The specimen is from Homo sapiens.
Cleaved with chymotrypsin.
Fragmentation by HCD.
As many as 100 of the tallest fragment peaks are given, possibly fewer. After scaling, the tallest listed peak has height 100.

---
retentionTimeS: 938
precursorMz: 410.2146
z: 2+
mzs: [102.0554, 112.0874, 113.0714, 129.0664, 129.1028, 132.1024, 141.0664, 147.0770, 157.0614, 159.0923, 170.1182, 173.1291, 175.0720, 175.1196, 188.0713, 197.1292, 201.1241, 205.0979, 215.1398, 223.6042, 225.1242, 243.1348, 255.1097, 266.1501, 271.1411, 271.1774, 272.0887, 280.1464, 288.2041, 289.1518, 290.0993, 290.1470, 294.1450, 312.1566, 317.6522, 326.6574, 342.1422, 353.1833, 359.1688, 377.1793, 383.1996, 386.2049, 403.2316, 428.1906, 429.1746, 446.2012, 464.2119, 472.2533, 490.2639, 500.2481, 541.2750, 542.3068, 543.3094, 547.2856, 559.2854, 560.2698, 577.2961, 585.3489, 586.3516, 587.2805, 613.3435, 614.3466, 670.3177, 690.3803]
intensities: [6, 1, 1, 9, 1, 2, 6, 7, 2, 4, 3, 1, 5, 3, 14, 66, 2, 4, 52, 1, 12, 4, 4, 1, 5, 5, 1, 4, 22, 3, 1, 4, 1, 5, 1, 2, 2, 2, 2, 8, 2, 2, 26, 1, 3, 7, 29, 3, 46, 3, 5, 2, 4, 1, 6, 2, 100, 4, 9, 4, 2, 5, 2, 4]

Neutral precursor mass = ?
Computed: 818.415 Da. Method: (m/z − 1.00728) × 2.

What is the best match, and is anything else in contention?
ELSSDRL, probability 0.99

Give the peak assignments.
132.10 y1
288.20 y2
403.23 y3
490.26 y4
577.30 y5
289.15 y5^2
690.38 y6
243.13 b2
271.18 y2-NH3
386.20 y3-NH3
472.25 y4-H2O
559.29 y5-H2O
560.27 y5-NH3
280.15 y5-H2O^2
225.12 b2-H2O
312.16 b3-H2O
670.32 b6-H2O
102.06 a1
215.14 a2
147.08 SS-CO internal
157.06 SS-H2O internal
173.13 LS-CO internal
175.07 SS internal
201.12 LS internal
272.09 SSD-H2O internal
290.10 SSD internal
359.17 SDR internal
446.20 SSDR internal
112.09 immonium R-NH3